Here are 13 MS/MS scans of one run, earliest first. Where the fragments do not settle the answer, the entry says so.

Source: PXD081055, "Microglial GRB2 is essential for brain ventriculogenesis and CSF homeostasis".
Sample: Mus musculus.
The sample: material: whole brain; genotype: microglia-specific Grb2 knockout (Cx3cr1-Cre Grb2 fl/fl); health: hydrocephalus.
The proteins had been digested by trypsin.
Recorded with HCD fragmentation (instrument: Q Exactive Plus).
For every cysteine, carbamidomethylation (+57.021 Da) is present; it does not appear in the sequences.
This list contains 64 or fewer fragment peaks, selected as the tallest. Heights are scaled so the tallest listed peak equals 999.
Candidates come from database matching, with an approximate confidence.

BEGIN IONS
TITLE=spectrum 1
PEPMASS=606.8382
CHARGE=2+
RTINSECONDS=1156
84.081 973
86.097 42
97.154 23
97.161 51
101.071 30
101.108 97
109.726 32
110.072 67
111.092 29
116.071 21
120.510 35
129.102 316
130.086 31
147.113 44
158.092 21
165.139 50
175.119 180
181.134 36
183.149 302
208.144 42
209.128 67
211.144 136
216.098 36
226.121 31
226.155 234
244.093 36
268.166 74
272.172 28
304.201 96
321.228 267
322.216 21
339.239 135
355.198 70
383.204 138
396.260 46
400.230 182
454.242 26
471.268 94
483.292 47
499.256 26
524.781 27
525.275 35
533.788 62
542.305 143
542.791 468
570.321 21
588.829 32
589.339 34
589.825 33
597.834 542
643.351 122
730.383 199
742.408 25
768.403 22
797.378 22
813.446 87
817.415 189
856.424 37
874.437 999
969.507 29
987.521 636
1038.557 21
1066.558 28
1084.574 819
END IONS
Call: KPLGSSTAAPQR
Match confidence: highly likely, 90%
Alternatives: none
Monoisotopic mass: 1211.6622 Da | Error: -0.3 ppm | Share of listed intensity explained: 87% | Neutral mass: 1211.662 Da
Identified fragments: 84.08 (immonium K-NH3), 86.10 (immonium L/I), 101.07 (immonium Q), 101.11 (a1), 158.09 (y1-NH3), 175.12 (y1), 183.15 (internal PL-CO), 208.14 (b2-H2O), 209.13 (b2-NH3), 211.14 (internal PL), 226.16 (b2), 268.17 (internal PLG), 321.23 (b3-H2O), 339.24 (b3), 355.20 (internal PLGS), 383.20 (y3-NH3), 396.26 (b4), 400.23 (y3), 454.24 (y4-NH3), 471.27 (y4), 483.29 (b5), 525.28 (y5-NH3), 533.79 (y11-H2O^2), 542.31 (y5), 542.79 (y11^2), 570.32 (b6), 597.83 (parent-H2O^2), 643.35 (y6), 730.38 (y7), 742.41 (b8), 813.45 (b9), 817.42 (y8), 856.42 (y9-H2O), 874.44 (y9), 969.51 (y10-H2O), 987.52 (y10), 1038.56 (b11), 1066.56 (y11-H2O), 1084.57 (y11)

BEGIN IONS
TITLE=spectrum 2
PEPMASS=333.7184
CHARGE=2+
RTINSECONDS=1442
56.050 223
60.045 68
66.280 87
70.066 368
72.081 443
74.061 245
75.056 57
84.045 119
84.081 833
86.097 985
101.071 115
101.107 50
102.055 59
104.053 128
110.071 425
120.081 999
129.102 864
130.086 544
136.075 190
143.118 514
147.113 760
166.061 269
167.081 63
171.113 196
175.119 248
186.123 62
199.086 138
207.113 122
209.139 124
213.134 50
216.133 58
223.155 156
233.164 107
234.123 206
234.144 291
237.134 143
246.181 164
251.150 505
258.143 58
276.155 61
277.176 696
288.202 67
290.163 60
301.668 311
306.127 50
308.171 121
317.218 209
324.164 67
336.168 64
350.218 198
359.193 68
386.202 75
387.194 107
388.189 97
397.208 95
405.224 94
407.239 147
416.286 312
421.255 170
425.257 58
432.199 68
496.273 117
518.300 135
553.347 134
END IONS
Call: none found
Neutral mass: 665.422 Da

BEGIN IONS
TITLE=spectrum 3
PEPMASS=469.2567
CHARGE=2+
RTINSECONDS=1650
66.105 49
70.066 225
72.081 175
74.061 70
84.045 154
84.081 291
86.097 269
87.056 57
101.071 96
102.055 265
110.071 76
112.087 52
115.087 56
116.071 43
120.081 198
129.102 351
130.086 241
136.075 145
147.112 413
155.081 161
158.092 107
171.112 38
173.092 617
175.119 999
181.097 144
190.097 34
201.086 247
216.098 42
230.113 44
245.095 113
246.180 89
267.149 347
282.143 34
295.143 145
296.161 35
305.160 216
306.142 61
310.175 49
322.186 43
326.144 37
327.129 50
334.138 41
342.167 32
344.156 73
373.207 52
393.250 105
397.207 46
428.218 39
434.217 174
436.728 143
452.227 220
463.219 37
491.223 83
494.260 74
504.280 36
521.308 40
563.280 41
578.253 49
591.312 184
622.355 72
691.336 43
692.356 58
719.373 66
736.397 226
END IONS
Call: no reliable match
Neutral mass: 936.499 Da

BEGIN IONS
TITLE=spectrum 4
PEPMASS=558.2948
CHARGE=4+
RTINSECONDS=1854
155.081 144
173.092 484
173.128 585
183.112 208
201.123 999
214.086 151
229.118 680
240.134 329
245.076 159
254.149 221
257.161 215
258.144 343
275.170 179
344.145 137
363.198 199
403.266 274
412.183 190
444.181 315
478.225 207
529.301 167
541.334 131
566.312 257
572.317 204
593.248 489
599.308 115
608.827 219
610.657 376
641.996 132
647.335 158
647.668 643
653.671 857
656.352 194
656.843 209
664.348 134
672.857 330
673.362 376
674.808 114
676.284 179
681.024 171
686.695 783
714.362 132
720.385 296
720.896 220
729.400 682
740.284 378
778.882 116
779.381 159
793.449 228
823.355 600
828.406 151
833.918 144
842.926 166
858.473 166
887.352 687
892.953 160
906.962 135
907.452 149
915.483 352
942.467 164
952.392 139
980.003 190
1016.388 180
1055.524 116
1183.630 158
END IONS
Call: unknown
Neutral mass: 2229.150 Da
Some peaks fit a peptide that may have been co-isolated: VEFM[Oxidation]DDTSR, 2+, precursor 558.24. Ions: 229.12 (b2), 363.20 (y3), 478.23 (y4), 593.25 (y5), 740.28 (y6), 887.35 (y7)

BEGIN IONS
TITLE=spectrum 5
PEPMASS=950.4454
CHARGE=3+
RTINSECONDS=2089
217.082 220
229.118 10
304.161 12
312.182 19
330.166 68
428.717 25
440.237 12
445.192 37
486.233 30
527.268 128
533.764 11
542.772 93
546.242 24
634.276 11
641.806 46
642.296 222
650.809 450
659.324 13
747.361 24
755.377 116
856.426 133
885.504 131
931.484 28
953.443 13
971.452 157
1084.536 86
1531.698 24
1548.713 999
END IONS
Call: unknown
Neutral mass: 2848.314 Da

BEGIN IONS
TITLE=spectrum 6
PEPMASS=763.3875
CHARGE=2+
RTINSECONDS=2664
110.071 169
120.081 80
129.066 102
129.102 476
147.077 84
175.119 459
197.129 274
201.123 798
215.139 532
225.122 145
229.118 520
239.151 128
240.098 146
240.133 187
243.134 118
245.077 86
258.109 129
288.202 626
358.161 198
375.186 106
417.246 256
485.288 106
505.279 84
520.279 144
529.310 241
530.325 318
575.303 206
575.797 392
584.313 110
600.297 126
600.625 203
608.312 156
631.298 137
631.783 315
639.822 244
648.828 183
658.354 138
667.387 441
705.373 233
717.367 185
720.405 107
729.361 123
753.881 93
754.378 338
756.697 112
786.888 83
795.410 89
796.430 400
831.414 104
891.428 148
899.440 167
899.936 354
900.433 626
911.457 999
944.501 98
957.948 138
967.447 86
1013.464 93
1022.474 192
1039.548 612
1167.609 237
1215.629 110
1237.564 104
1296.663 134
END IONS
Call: unknown
Neutral mass: 1524.760 Da

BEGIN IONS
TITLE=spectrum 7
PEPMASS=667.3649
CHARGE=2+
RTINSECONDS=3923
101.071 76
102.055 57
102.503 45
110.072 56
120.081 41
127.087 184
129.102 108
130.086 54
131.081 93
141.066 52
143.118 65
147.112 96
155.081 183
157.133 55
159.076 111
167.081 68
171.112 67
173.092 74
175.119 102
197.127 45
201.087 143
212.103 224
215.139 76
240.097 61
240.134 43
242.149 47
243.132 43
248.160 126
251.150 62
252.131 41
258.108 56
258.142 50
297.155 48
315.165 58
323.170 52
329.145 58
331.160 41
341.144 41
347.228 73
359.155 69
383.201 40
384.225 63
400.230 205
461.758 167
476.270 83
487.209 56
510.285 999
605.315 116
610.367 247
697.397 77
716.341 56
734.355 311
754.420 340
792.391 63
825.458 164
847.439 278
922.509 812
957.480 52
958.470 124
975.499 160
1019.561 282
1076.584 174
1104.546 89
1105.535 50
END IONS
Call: no reliable match
Neutral mass: 1332.715 Da

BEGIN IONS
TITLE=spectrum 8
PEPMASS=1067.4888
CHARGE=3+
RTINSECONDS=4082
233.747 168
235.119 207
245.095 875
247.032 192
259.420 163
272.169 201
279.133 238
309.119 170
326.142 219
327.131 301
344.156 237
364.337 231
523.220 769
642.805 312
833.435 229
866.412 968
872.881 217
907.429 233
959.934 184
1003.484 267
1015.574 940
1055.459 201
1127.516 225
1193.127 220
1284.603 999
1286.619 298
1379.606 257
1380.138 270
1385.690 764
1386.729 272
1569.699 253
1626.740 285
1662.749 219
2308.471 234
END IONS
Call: no reliable match
Neutral mass: 3199.445 Da

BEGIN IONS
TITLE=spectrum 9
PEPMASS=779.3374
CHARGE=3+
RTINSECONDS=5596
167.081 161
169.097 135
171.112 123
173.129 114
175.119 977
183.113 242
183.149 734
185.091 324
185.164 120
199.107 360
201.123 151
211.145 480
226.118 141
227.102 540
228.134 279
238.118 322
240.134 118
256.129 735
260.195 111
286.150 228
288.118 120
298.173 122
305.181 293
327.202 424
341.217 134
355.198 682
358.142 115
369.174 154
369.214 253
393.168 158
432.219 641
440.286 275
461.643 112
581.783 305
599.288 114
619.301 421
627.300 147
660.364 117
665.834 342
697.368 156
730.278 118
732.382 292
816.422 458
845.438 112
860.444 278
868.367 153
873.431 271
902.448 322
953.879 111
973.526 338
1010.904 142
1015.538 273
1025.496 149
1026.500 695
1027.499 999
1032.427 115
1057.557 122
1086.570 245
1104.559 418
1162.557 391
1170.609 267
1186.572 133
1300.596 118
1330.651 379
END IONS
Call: unknown
Neutral mass: 2334.990 Da

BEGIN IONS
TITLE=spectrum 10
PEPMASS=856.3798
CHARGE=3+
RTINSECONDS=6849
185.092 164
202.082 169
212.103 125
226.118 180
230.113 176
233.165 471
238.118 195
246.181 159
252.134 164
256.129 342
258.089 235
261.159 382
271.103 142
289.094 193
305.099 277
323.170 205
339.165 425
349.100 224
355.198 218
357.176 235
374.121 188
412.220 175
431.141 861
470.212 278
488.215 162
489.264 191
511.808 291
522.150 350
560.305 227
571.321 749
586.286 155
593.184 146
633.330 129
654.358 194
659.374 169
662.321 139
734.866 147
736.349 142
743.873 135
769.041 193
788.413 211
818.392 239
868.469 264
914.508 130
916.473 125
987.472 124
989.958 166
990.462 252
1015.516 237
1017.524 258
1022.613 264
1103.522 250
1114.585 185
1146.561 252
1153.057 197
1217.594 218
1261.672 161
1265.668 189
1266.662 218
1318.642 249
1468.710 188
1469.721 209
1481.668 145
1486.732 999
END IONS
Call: no reliable match
Neutral mass: 2566.118 Da

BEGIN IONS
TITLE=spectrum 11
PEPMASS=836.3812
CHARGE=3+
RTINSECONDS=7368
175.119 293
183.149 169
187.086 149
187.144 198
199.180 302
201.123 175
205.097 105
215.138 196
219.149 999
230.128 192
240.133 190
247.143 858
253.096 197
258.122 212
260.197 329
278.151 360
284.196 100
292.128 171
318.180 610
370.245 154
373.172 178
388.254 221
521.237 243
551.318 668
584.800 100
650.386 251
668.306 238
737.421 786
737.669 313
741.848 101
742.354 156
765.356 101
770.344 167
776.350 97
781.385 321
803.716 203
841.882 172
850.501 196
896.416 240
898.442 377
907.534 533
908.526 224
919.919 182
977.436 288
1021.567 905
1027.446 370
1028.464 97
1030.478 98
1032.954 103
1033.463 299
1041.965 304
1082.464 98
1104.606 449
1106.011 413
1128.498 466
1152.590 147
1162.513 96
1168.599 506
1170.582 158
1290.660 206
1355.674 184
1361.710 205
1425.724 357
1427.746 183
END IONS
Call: no peptide assigned
Neutral mass: 2506.122 Da
Some peaks fit a peptide that may have been co-isolated: FVAWM[Oxidation]NGLSVYQIK, 2+, precursor 836.43. Ions: 247.14 (b2), 260.20 (y2), 318.18 (b3), 388.25 (y3), 551.32 (y4), 650.39 (y5), 737.42 (y6), 850.50 (y7), 1021.57 (y9), 1168.60 (y10), 1425.72 (y12)

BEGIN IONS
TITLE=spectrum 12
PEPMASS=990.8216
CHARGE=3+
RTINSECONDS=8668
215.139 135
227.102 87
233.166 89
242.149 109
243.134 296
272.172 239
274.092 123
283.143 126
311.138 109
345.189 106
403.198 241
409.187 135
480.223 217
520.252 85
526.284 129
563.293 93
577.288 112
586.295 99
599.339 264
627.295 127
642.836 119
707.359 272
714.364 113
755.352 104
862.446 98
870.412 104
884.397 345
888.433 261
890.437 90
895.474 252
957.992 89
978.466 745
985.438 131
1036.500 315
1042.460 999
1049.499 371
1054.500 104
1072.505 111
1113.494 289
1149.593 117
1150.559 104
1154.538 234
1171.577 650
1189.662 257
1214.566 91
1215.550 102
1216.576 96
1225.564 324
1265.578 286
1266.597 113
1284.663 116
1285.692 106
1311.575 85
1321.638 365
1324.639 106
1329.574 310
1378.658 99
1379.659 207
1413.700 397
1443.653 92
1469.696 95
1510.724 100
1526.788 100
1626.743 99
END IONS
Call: not identified
Neutral mass: 2969.443 Da

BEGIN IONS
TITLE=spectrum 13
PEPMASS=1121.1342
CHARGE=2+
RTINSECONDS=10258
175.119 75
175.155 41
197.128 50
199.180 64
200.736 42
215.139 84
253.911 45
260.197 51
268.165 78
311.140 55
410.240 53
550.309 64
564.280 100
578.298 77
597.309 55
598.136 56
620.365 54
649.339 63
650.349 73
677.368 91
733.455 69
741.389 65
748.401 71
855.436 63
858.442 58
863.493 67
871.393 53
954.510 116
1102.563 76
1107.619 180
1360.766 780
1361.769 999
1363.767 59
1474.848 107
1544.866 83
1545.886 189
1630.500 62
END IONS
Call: unknown
Neutral mass: 2240.254 Da